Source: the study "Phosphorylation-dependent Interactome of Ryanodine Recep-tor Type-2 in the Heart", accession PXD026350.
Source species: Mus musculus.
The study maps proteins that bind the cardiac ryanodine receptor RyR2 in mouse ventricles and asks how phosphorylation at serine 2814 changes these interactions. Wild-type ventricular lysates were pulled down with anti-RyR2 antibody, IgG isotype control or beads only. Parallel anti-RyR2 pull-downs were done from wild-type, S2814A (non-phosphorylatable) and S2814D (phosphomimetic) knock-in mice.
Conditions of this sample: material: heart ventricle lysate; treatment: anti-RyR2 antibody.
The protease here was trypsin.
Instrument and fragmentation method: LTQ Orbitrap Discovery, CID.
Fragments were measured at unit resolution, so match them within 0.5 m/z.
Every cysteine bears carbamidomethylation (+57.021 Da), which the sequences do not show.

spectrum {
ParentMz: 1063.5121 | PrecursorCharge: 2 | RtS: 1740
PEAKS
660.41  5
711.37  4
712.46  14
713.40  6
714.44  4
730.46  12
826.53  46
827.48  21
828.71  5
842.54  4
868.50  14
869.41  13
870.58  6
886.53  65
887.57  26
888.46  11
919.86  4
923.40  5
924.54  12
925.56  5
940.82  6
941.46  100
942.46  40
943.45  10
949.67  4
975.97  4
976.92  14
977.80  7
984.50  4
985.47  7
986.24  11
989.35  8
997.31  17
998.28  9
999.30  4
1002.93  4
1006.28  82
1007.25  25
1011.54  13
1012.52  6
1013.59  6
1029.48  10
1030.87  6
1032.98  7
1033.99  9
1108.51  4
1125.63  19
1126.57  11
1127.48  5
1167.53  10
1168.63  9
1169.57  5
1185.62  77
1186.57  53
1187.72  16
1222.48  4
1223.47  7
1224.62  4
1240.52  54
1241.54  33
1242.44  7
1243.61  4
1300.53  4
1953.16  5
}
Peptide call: DLPNRTEDPSDPERTVER
How sure: very likely
Could also be: nothing close
Modifications: none
Molecular formula: C86H140N28O35
Calculated monoisotopic mass: 2125.0036 Da
Precursor error: +2.8 ppm
Share of listed intensity explained: 69%
Backbone bonds with an ion: 7 of 17
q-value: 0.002
Protein match: Ryanodine receptor 2 (Ryr2, E9Q401)
Residues: 3532-3549
Taxon: Mus musculus
Order taken from the database: P3-E7, P9-S10, P12-E13, R14-R18
Assignments: 660.41 is y5 | 826.53 is b7 | 827.48 is b7 M+1 | 868.50 is y7-H2O | 886.53 is y7 | 887.57 is y7 M+1 | 923.40 is b8-H2O | 924.54 is b8-NH3 | 925.56 is b8-NH3 M+1 | 941.46 is b8 | 942.46 is b8 M+1 | 949.67 is y16++ | 984.50 is y8-NH3 | 1006.28 is y17++ | 1108.51 is b10-NH3 | 1125.63 is b10 | 1126.57 is b10 M+1 | 1167.53 is y10-H2O | 1185.62 is y10 | 1186.57 is y10 M+1 | 1222.48 is b11-H2O | 1223.47 is b11-NH3 | 1224.62 is b11-NH3 M+1 | 1240.52 is b11 | 1241.54 is b11 M+1 | 1300.53 is y11